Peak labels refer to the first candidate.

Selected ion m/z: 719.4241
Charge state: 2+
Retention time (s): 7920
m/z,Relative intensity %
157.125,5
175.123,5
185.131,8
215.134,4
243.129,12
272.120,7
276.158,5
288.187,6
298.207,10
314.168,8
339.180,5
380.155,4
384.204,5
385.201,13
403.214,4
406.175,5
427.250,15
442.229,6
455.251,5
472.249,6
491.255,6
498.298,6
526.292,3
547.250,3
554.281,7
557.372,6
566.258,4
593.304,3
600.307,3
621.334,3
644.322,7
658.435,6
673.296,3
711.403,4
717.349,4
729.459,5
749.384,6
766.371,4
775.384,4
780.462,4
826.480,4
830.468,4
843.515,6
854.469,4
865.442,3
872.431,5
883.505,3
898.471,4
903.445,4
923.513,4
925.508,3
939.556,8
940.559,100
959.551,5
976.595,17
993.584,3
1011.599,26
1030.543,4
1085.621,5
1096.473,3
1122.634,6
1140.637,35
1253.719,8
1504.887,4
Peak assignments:
940.559,y9+
1140.637,y11+
1011.599,y10+
427.250,b4+
298.207,b3+
314.168,internal IEA
185.131,b2+
1253.719,y12+
1122.634,y11-H2O+
843.515,y8+
498.298,b5+
557.372,y5+
658.435,y6+
729.459,y7+
826.480,y8-NH3+
923.513,y9-NH3+
993.584,y10-H2O+
Suggested sequence: ALIEAPNATGIVLR
Estimated probability: 0.99
Modifications: none; Calculated mass: 1436.8351 Da; Precursor mass error: -1.0 ppm; Matched intensity: 51%; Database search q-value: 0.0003; Neutral mass: 1436.834 Da

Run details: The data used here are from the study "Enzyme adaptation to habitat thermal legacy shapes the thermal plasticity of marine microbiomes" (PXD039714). Conditions of this sample: organism: marine sediment microbial community; material: marine sediment proteome. Digest: trypsin. Source instrument: TripleTOF 5600.